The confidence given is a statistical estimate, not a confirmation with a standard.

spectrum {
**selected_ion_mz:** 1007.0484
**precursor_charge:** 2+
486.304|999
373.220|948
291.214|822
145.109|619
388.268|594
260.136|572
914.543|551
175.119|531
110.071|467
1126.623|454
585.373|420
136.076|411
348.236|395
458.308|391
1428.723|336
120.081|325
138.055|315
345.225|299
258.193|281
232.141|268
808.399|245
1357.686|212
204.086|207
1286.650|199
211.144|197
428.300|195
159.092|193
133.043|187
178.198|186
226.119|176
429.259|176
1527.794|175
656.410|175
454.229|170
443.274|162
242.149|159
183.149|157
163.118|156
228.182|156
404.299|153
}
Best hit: (itraq4)-DLLVAAC(cam)PDLQLQGLSR
Confidence: 0.99
Mods: an iTRAQ 4-plex tag on the N-terminus and carbamidomethylation on C7
Molecular formula: C84[13C]3H149N24[15N]O27S
Precursor mass error: -1.2 ppm
Share of listed intensity explained: 56%
Backbone bonds with an ion: 9 of 16
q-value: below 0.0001
Measured neutral mass: 2012.082 Da
Stretches of unproven order: P8-D9, L10-S16
Assigned peaks: 175.119 is y1, 914.543 is y8, 1126.623 is y10, 1286.650 is y11, 1357.686 is y12, 1428.723 is y13, 1527.794 is y14, 260.136 is b1, 373.220 is b2, 486.304 is b3, 585.373 is b4, 656.410 is b5, 232.141 is a1, 345.225 is a2, 458.308 is a3, 242.149 is int. LQ, 454.229 is int. PDLQ, 133.043 is imm C(cam), 145.109 is intact tag

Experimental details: Species sampled: Mus musculus. Sample details: material: sperm; itraq mix: Cmtm4 knockout and wild type. The protease used was trypsin. Data acquired on Q Exactive.